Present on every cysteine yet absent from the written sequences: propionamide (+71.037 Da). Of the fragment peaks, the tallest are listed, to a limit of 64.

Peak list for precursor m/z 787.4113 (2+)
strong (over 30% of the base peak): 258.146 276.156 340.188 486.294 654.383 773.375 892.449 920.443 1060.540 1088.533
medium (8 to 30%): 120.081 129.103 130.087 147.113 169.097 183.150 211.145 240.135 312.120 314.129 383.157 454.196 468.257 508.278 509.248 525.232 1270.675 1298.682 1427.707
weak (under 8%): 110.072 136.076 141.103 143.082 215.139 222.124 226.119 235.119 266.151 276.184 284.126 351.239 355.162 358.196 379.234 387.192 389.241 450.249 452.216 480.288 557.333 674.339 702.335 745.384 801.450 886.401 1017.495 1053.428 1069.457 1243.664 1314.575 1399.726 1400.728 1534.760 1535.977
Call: CRVNSAAFPAPIEK (very strong)
Chemical formula: C69H112N20O20S; Calculated monoisotopic mass: 1572.8082 Da; Intensity explained: 84%; Bond coverage: 9 of 13; Order not fixed by the main ion series: C1-R2, V3-A6
Peak annotations: imm. F = 120.08, y1-H2O = 129.10, y1-NH3 = 130.09, PA-CO internal = 141.10, AA internal = 143.08, y1 = 147.11, PA internal = 169.10, PI-CO internal = 183.15, PI internal = 211.15, y2-H2O = 258.15, PAP internal = 266.15, y2 = 276.16, b2-NH3 = 314.13, PIE internal = 340.19, PAPI internal = 379.23, b7++ = 387.19, y3 = 389.24, b8-NH3++ = 452.22, y4 = 486.29, PAPIE internal = 508.28, b9++ = 509.25, y5 = 557.33, y6 = 654.38, a6 = 674.34, b6 = 702.34, a7 = 745.38, b7 = 773.38, y7 = 801.45, a8 = 892.45, b8 = 920.44, b9 = 1017.50, a10 = 1060.54, b10 = 1088.53, y12 = 1243.66, a12 = 1270.68, b12 = 1298.68, a13 = 1399.73, a13 isotope = 1400.73, b13 = 1427.71

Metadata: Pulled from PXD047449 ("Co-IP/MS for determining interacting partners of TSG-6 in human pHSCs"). In terms of species, the sample is from Homo sapiens. The sample: material: primary hepatic stellate cells; treatment: vehicle (PBS); time: 1 h; extract: anti-His tag co-immunoprecipitation. The peptides come from proteins digested with trypsin. The instrument was Orbitrap Fusion, and the fragmentation method was HCD.